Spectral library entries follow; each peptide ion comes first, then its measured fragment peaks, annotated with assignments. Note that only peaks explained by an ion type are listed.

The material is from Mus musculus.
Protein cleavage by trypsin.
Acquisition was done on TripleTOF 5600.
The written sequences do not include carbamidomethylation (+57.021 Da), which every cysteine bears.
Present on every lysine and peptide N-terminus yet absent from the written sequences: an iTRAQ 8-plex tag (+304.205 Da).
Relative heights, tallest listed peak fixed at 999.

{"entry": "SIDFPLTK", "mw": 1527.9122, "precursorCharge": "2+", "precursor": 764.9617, "ions": {"305.211": [71, "cleaved tag"], "392.243": [170, "b(1)"], "451.320": [182, "y(1)"], "477.330": [46, "a(2)"], "487.319": [57, "b(2)-H2O"], "505.337": [48, "b(2)"], "552.368": [114, "y(2)"], "620.351": [572, "b(3)"], "739.424": [93, "a(4)"], "755.963": [31, "precursor-H2O++"], "762.500": [255, "y(4)"], "767.431": [192, "b(4)"], "864.470": [73, "b(5)"], "909.587": [130, "y(5)"], "977.572": [107, "b(6)"], "1024.586": [99, "y(6)"], "1078.606": [68, "b(7)"], "1137.670": [36, "y(7)"], "1528.922": [999, "precursor"]}}
Confidence in the match: 0.99

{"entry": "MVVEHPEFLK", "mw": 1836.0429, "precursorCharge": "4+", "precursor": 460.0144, "ions": {"104.053": [76, "immonium M"], "110.071": [941, "immonium H"], "346.148": [142, "internal EHP-H2O"], "364.160": [62, "internal EHP"], "366.174": [130, "internal VEH"], "374.172": [230, "internal PEF"], "408.264": [76, "a(1)"], "436.251": [999, "b(1)"], "451.314": [652, "y(1)"], "465.241": [52, "internal VVEH"], "507.320": [79, "a(2)"], "535.329": [151, "b(2)"], "564.394": [66, "y(2)"], "634.393": [319, "b(3)"], "711.461": [56, "y(3)"], "735.432": [72, "a(4)"], "763.426": [648, "b(4)"], "872.495": [60, "a(5)"], "900.489": [153, "b(5)"], "937.577": [144, "y(5)"], "997.544": [49, "b(6)"], "1098.583": [81, "a(7)"], "1126.576": [208, "b(7)"]}}
Confidence in the match: 0.99

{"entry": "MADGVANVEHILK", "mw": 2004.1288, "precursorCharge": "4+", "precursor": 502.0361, "ions": {"110.073": [639, "immonium H"], "285.156": [211, "internal VAN"], "305.214": [609, "cleaved tag"], "408.258": [306, "a(1)"], "436.248": [999, "b(1)"], "451.318": [690, "y(1)"], "507.291": [303, "b(2)"], "564.392": [544, "y(2)"], "578.852": [132, "y(7)++"], "622.312": [334, "b(3)"], "677.490": [371, "y(3)"], "679.343": [690, "b(4)"], "750.415": [118, "a(5)"], "778.404": [356, "b(5)"], "814.548": [320, "y(4)"], "1227.729": [295, "y(8)"]}}
Confidence in the match: 0.99